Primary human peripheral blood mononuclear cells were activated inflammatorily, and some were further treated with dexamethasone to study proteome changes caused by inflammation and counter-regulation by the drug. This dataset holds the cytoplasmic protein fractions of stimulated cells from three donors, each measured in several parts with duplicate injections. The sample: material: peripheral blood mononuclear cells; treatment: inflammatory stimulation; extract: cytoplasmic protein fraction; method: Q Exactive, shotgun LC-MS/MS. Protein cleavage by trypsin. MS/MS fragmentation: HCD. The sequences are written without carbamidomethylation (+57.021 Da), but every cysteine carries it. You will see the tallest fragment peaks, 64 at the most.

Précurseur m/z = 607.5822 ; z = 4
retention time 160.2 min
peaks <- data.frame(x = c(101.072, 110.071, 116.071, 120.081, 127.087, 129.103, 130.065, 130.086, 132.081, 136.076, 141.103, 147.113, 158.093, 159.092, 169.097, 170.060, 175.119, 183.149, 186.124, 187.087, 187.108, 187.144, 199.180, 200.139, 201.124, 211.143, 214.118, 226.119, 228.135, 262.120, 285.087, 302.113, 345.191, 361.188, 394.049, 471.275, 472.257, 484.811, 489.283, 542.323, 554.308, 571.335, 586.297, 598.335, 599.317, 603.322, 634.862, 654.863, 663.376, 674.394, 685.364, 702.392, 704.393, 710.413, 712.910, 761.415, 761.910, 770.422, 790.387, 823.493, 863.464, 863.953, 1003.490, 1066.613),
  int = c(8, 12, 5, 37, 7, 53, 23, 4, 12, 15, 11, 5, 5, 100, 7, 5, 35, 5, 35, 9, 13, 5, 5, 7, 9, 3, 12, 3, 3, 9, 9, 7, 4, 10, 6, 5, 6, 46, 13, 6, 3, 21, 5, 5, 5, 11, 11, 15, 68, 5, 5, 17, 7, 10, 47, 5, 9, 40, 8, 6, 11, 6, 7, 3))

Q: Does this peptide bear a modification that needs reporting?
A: No, nothing to report.

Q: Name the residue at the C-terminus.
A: R, that is, arginine.

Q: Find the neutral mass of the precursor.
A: Using (m/z − 1.00728) × 4, the mass is 2426.300 Da.

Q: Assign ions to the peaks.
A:
175.12  y_1
571.34  y_4
484.81  y_7 2+
542.32  y_8 2+
634.86  y_10 2+
663.38  y_11 2+
712.91  y_12 2+
770.42  y_13 2+
863.46  y_14 2+
214.12  b_2
489.28  b_4
603.32  b_5
702.39  b_6
1003.49  b_8
158.09  y_1-NH3
554.31  y_4-NH3
710.41  y_5-NH3
823.49  y_6-NH3
1066.61  y_8-NH3
654.86  y_11-NH3 2+
704.39  y_12-NH3 2+
761.42  y_13-H2O 2+
761.91  y_13-NH3 2+
471.28  b_4-H2O
472.26  b_4-NH3
586.30  b_5-NH3
685.36  b_6-NH3
186.12  a_2
674.39  a_6
183.15  int. PL-CO
211.14  int. PL
262.12  int. FN
302.11  int. WD
361.19  int. FNV
101.07  Q immonium
120.08  F immonium
159.09  W immonium

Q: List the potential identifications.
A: NVKFNVWDVGGQDKIRPLWR
Confidence in the match: 99%

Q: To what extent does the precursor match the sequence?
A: The m/z should be 607.5816 in theory, so the error is +1.1 ppm.

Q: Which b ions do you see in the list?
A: b2, b4, b5, b6 and b8.